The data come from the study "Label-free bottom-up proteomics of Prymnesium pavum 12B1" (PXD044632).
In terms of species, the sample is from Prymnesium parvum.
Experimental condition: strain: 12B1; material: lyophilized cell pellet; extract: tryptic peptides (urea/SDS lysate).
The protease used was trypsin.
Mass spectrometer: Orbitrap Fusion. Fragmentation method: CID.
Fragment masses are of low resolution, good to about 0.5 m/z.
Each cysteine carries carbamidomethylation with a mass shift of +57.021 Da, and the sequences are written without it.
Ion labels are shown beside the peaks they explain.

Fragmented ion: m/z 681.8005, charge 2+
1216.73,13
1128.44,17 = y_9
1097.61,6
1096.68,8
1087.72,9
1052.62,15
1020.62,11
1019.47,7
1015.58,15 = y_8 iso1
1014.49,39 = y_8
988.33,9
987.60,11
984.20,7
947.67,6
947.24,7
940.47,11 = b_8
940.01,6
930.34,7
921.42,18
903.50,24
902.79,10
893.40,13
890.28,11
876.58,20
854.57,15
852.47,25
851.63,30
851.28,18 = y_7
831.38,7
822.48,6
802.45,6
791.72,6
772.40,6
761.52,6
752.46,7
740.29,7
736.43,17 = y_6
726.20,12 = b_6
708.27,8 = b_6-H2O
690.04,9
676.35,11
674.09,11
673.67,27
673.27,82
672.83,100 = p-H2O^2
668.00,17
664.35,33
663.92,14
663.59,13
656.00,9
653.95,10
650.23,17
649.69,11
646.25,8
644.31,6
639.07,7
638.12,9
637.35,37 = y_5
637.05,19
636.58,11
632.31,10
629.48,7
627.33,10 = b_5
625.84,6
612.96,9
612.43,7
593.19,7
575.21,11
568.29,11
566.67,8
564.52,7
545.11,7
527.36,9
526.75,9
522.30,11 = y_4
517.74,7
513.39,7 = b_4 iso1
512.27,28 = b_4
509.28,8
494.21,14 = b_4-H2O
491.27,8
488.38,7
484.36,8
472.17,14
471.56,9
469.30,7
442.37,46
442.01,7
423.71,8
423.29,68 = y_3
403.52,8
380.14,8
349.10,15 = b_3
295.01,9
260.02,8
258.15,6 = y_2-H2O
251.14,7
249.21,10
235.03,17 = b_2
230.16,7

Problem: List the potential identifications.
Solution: M[Oxidation]SNYDVDVFTR
How sure: 99%

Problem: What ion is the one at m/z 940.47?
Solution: The peak at m/z 940.47 belongs to b_8, i.e. the first 8 residues (MSNYDVDV), charge 1+.